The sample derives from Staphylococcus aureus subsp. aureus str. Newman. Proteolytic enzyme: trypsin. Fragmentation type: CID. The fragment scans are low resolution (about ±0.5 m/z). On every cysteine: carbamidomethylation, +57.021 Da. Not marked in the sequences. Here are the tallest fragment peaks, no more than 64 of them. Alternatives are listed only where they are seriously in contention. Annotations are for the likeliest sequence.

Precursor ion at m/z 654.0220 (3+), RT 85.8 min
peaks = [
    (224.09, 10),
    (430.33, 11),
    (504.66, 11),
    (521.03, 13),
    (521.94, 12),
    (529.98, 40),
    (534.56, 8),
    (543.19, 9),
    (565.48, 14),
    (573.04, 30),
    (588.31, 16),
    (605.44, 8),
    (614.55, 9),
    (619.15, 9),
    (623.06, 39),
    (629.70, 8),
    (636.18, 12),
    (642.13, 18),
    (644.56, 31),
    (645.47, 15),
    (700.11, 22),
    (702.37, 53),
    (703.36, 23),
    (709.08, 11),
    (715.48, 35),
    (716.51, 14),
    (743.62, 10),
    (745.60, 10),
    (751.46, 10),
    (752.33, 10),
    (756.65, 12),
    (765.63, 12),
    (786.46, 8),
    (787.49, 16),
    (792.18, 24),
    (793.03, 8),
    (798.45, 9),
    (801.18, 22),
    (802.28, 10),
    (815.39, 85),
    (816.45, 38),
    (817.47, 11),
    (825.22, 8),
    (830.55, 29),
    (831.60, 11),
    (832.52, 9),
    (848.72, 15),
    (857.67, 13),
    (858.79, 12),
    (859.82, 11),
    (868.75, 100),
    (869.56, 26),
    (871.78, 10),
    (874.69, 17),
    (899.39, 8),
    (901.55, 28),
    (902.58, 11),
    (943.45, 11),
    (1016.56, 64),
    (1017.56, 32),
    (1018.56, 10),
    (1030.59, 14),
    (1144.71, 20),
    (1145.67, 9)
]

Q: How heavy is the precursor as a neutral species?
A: Result 1959.044 Da; calc: (m/z − 1.00728) × 3.

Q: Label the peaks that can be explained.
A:
- y4, 430.33
- y6 +TL, 644.56
- y7 +A, 715.48
- y8 +D, 830.55
- y9 +A, 901.55
- y10 +D, 1016.56
- y11 +K, 1144.71
- y11²⁺, 573.04
- y12²⁺ +I, 629.70
- y14²⁺ +NN, 743.62
- y15²⁺ +Y, 825.22
- y16²⁺ +S, 868.75
- b11²⁺, 623.06
- b7-H2O, 798.45
- y6 13C, 645.47
- y7 13C, 716.51
- y8 13C, 831.60
- y9 13C, 902.58
- y10 13C, 1017.56
- y11 13C, 1145.67

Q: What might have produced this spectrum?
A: (-17.03)-QLSYNNIKDADATLALVK, probability 90%